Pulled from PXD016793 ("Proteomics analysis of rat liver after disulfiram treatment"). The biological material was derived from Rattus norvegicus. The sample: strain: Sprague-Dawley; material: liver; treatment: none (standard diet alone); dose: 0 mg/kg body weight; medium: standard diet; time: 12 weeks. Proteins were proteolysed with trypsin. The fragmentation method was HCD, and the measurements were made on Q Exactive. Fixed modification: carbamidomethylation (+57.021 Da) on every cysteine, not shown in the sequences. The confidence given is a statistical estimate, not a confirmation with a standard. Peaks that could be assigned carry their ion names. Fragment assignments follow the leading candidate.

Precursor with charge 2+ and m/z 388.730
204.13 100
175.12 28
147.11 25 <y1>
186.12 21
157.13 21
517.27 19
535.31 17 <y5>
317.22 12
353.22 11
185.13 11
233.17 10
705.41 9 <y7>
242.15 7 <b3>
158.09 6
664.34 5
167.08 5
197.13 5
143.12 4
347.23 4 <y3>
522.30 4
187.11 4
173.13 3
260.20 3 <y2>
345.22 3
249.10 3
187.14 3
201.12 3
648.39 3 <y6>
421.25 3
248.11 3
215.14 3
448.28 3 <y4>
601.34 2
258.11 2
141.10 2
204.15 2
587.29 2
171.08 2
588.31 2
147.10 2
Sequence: AGISTSLK (99%)
Modifications: none | Cleavages seen: 7 of 7 | Source protein: Macrophage scavenger receptor 1 (Msr1, D3ZDS2) | Organism: Rattus norvegicus